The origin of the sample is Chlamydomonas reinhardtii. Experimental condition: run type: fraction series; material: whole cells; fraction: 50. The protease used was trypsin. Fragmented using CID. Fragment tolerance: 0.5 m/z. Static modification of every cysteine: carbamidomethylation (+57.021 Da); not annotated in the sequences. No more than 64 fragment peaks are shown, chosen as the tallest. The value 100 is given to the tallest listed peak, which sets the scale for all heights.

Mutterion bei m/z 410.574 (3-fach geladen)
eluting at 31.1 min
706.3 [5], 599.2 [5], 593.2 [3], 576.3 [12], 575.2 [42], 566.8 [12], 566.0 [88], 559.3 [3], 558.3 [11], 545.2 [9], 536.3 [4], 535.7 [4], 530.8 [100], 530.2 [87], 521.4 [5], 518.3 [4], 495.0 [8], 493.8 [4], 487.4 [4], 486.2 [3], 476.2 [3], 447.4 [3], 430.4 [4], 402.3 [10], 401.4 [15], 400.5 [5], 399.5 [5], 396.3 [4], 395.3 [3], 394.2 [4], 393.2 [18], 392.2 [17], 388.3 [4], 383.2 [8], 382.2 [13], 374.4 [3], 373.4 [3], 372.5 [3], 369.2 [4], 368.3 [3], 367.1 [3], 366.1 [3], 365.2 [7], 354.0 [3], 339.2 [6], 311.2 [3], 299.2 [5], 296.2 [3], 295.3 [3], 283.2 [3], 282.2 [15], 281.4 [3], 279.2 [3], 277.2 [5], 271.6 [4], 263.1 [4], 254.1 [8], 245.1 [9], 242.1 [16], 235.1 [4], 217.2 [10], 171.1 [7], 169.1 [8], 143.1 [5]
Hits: {"VAAEDLLATAKK": "99%"}
Modified residues: none
Calculated monoisotopic mass: 1228.7027 Da
Intensity explained: 36%
Bonds covered: 7 of 11
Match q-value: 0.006
Protein's organism: Chlamydomonas reinhardtii
Measured neutral mass: 1228.700 Da
Order not fixed by the main ion series: E4-D5, T9-K12
Ion assignments:
706.3 [5] (n/a), 599.2 [5] (b6), 593.2 [3] (n/a), 576.3 [12] (n/a), 575.2 [42] (n/a), 566.8 [12] (n/a), 566.0 [88] (y11^2+), 559.3 [3] (n/a), 558.3 [11] (n/a), 545.2 [9] (n/a), 536.3 [4] (n/a), 535.7 [4] (n/a), 530.8 [100] (n/a), 530.2 [87] (y10^2+), 521.4 [5] (n/a), 518.3 [4] (y5), 495.0 [8] (y9^2+), 493.8 [4] (n/a), 487.4 [4] (n/a), 486.2 [3] (b5), 476.2 [3] (n/a), 447.4 [3] (y4), 430.4 [4] (n/a), 402.3 [10] (n/a), 401.4 [15] (n/a), 400.5 [5] (n/a), 399.5 [5] (n/a), 396.3 [4] (n/a), 395.3 [3] (n/a), 394.2 [4] (n/a), 393.2 [18] (n/a), 392.2 [17] (b8^2+), 388.3 [4] (n/a), 383.2 [8] (n/a), 382.2 [13] (n/a), 374.4 [3] (n/a), 373.4 [3] (n/a), 372.5 [3] (n/a), 369.2 [4] (n/a), 368.3 [3] (n/a), 367.1 [3] (n/a), 366.1 [3] (n/a), 365.2 [7] (n/a), 354.0 [3] (n/a), 339.2 [6] (n/a), 311.2 [3] (n/a), 299.2 [5] (n/a), 296.2 [3] (n/a), 295.3 [3] (n/a), 283.2 [3] (n/a), 282.2 [15] (n/a), 281.4 [3] (n/a), 279.2 [3] (n/a), 277.2 [5] (n/a), 271.6 [4] (n/a), 263.1 [4] (n/a), 254.1 [8] (n/a), 245.1 [9] (n/a), 242.1 [16] (b3), 235.1 [4] (n/a), 217.2 [10] (n/a), 171.1 [7] (b2), 169.1 [8] (n/a), 143.1 [5] (a2)